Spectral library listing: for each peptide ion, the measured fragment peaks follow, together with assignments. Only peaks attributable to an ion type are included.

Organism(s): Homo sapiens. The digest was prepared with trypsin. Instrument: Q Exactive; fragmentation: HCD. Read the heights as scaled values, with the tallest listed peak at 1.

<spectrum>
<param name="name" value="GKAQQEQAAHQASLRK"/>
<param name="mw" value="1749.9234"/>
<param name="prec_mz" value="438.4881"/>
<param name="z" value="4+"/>
<peak_mz>129.103 130.086 147.113 169.097 186.124 239.151 240.134 343.207 385.222 420.248 455.766 491.283 496.250 503.334 546.808 574.367 702.434</peak_mz>
<intensity>1.00 0.07 0.09 0.02 0.07 0.03 0.02 0.02 0.02 0.03 0.03 0.05 0.02 0.02 0.03 0.08 0.11</intensity>
<annotation>"y1-H2O" "y1-NH3" "y1" "b2-NH3" "b2" "b3-H2O" "b3-NH3" "y6-NH3(2+)" "b4" "y7(2+)" "y8(2+)" "y9(2+)" "b5-NH3" "y4" "y10-NH3(2+)" "y5" "y6"</annotation>
</spectrum>
Certainty: near certain, 99%

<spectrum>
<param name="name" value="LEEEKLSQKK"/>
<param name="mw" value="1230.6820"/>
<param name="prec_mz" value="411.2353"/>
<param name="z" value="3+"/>
<peak_mz>86.097 101.071 102.055 129.103 130.087 147.113 215.139 243.134 275.208 366.242 486.283 490.300 495.285 550.801 559.805 560.305 603.381 611.306 731.479</peak_mz>
<intensity>1.00 0.07 0.23 0.78 0.24 0.26 0.20 0.07 0.05 0.03 0.07 0.11 0.03 0.10 0.04 0.05 0.07 0.04 0.04</intensity>
<annotation>"L/I immonium" "Q immonium" "E immonium" "y1-H2O" "y1-NH3" "y1" "a2" "b2" "y2" "y6(2+)" "y8-H2O(2+)" "y4" "y8(2+)" "y9-H2O(2+)" "y9(2+)" "y9(2+) isotope" "y5" "b5-H2O" "y6"</annotation>
</spectrum>
Certainty: near certain, 99%

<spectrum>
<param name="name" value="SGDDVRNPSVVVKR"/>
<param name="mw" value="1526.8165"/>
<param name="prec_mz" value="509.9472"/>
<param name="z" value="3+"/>
<peak_mz>145.061 175.119 402.283 501.354 577.368 600.415 692.394 720.894</peak_mz>
<intensity>0.33 1.00 0.26 0.41 0.29 0.35 0.27 0.21</intensity>
<annotation>"b2" "y1" "y3" "y4" "y10(2+)" "y5" "y12(2+)" "y13(2+)"</annotation>
</spectrum>
Certainty: near certain, 99%

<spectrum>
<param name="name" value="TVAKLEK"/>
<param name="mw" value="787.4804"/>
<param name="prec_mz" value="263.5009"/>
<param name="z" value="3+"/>
<peak_mz>72.081 74.061 84.045 84.081 86.097 101.108 102.055 129.102 130.086 147.113 173.129 183.113 250.657 258.145 276.156 294.690 389.240 442.264 517.334 588.370</peak_mz>
<intensity>0.85 0.50 0.39 0.75 0.50 0.03 0.08 1.00 0.23 0.31 0.42 0.04 0.06 0.10 0.07 0.08 0.15 0.02 0.05 0.05</intensity>
<annotation>"V immonium" "y1(2+)" "E-H2O immonium" "K-NH3 immonium" "L/I immonium" "K immonium" "E immonium" "y1-H2O" "y1-NH3" "y1" "a2" "b2-H2O" "y4-NH3(2+)" "y2-H2O" "y2" "y5(2+)" "y3" "internal AKLE" "y4" "y5"</annotation>
</spectrum>
Certainty: near certain, 98%